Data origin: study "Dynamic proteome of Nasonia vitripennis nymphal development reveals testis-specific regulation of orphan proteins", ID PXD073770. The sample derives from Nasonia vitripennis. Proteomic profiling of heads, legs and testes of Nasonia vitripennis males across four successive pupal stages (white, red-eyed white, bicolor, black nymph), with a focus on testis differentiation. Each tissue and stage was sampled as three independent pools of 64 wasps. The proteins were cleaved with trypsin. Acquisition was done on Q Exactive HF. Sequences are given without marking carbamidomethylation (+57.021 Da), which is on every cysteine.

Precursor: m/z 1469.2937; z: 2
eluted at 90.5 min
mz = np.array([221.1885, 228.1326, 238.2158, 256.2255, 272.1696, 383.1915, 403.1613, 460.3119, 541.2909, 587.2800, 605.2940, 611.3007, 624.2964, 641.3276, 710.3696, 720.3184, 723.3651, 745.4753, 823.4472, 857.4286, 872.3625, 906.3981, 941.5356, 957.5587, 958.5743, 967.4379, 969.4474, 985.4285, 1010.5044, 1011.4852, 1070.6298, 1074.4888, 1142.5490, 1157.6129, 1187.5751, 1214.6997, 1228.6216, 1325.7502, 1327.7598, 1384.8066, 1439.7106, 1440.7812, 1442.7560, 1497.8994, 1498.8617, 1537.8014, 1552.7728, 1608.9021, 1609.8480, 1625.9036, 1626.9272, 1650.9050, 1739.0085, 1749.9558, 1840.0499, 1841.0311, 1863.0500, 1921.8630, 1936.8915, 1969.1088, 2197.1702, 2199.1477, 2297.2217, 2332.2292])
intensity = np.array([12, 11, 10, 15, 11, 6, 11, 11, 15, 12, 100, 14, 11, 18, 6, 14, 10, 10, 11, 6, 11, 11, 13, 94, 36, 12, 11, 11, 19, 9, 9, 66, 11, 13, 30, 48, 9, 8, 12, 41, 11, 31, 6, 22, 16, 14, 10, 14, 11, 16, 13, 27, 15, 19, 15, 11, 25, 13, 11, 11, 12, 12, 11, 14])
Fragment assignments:
957.5587	y9
1214.6997	y12
1384.8066	y14
1497.8994	y15
641.3276	b6
1625.9036	y16
1840.0499	y18
1739.0085	y17
1608.9021	y16-NH3
2197.1702	y22
1327.7598	y13
1439.7106	b14
1609.8480	b16
624.2964	b6-NH3
228.1326	b2
969.4474	b9
460.3119	y4
1552.7728	b15
745.4753	y7
723.3651	b7-NH3
1070.6298	y10
Likeliest peptide: NIADNLVDNGATLQLGIGSIPDATLSLLK as its M+1 isotope [favoured, 65%] / NIADNLVDNGATLQ(deam)LGIGSIPDATLSLLK [outside chance, 10%] / NIADNLVDN(deam)GATLQLGIGSIPDATLSLLK [outside chance, 5%]